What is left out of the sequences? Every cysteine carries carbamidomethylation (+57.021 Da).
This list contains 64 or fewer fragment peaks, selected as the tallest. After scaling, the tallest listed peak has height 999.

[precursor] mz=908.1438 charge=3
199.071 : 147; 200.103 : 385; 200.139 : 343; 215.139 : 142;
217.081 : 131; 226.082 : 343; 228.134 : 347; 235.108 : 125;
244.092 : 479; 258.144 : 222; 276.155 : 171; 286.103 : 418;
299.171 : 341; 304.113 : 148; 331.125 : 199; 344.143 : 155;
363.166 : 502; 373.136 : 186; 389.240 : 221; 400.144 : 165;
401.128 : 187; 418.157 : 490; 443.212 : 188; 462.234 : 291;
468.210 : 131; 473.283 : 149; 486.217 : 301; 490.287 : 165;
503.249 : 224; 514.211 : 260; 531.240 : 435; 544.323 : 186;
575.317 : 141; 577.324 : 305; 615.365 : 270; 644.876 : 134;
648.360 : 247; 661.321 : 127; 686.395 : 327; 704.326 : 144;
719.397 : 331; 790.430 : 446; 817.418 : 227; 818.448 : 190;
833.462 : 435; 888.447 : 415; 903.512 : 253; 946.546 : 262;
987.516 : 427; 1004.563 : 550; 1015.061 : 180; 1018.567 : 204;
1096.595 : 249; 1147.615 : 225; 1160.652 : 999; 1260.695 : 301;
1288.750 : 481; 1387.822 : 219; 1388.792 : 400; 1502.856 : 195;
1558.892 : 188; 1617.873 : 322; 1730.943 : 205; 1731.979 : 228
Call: SSENIYAQVIDDVKGVTLAAASTLEK [99%]
Modified residues: none
Elemental formula: C118H196N30O43
Observed mass: 2721.410 Da
Order not fixed by the main ion series: S1-E3, A7-V9, G15-V16, E25-K26
Ions assigned:
199.071 : 147 (int SE-H2O); 200.103 : 385 (int AQ); 200.139 : 343 (int NI-CO); 215.139 : 142 (int TL);
217.081 : 131 (int SE); 226.082 : 343 (int EN-H2O); 228.134 : 347 (int NI); 235.108 : 125 (int YA);
244.092 : 479 (int EN); 258.144 : 222 (y2-H2O); 276.155 : 171 (y2); 286.103 : 418 (b3-H2O);
299.171 : 341 (int AQV); 304.113 : 148 (b3); 331.125 : 199 (int SEN); 344.143 : 155 (int IDD);
363.166 : 502 (int YAQ); 373.136 : 186 (?); 389.240 : 221 (y3); 400.144 : 165 (b4-H2O);
401.128 : 187 (b4-NH3); 418.157 : 490 (b4); 443.212 : 188 (int VIDD); 462.234 : 291 (int NIYA);
468.210 : 131 (?); 473.283 : 149 (?); 486.217 : 301 (?); 490.287 : 165 (y4);
503.249 : 224 (a5); 514.211 : 260 (b5-NH3); 531.240 : 435 (b5); 544.323 : 186 (?);
575.317 : 141 (?); 577.324 : 305 (y5); 615.365 : 270 (?); 644.876 : 134 (y13(2+));
648.360 : 247 (y6); 661.321 : 127 (?); 686.395 : 327 (?); 704.326 : 144 (?);
719.397 : 331 (y7); 790.430 : 446 (y8); 817.418 : 227 (?); 818.448 : 190 (?);
833.462 : 435 (?); 888.447 : 415 (?); 903.512 : 253 (y9); 946.546 : 262 (?);
987.516 : 427 (?); 1004.563 : 550 (y10); 1015.061 : 180 (y20(2+)); 1018.567 : 204 (?);
1096.595 : 249 (y21(2+)); 1147.615 : 225 (?); 1160.652 : 999 (y12); 1260.695 : 301 (?);
1288.750 : 481 (y13); 1387.822 : 219 (y14); 1388.792 : 400 (?); 1502.856 : 195 (y15);
1558.892 : 188 (?); 1617.873 : 322 (y16); 1730.943 : 205 (y17); 1731.979 : 228 (?)

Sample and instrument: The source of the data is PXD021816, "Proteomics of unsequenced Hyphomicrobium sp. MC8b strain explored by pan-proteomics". In terms of species, the sample is from Hyphomicrobium sp. MC8b. Conditions of this sample: strain: MC8b; material: cells; medium: mineral minimal medium; time: exponential phase; genome: PRJEB40967. The proteins underwent trypsin digestion. Instrument of acquisition: Q Exactive HF.